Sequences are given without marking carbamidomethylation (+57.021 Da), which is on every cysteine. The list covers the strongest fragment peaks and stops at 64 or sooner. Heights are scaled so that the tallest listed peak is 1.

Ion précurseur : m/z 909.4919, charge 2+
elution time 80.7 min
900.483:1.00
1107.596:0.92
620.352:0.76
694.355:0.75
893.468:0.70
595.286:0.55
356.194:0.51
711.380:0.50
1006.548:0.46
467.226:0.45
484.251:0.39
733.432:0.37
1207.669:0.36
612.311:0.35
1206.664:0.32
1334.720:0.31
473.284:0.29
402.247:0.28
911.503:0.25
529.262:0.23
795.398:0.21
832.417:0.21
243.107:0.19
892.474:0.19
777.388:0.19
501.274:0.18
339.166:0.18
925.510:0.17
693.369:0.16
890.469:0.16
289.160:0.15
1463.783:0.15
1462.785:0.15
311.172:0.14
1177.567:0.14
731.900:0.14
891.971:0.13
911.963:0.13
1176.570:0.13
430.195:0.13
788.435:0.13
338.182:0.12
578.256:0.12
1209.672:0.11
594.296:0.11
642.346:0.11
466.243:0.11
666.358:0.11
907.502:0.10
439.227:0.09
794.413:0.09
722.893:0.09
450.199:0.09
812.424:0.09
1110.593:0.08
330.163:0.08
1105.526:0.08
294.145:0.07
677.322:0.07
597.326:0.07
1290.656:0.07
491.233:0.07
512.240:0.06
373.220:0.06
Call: QNIQQVTLCIFALNR (near certain, 99%)
Elemental formula: C79H132N24O23S
Monoisotopic mass: 1816.9618 Da
Matched intensity: 77%
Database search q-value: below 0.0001
Peak identities:
ion	m/z
y2	289.160
y3	402.247
y4	473.284
y5	620.352
y6	733.432
y7	893.468
y8	1006.548
y9	1107.596
y10	1206.664
y11	1334.720
y12	1462.785
y12(2+)	731.900
y13(2+)	788.435
b2	243.107
b3	356.194
b4	484.251
b5	612.311
b6	711.380
b7	812.424
b8	925.510
y12-18(2+)	722.893
b3-18	338.182
b3-17	339.166
b4-18	466.243
b4-17	467.226
b5-18	594.296
b5-17	595.286
b6-18	693.369
b6-17	694.355
b7-18	794.413
b7-17	795.398
b8-18	907.502
parent-18(2+)	900.483
y10 iso1	1207.669
y12 iso1	1463.783
Likely interfering peptide: TDVNVIACIGETLQER, 2+, precursor 909.46. Ions: b4 430.195, b5 529.262, b6 642.346, y7 832.417, y9 1105.526, y10 1176.570

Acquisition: The biological source of the sample is Adineta vaga. Experimental condition: material: whole animal soluble protein extract. Digestion was done with trypsin. Which instrument? timsTOF Pro.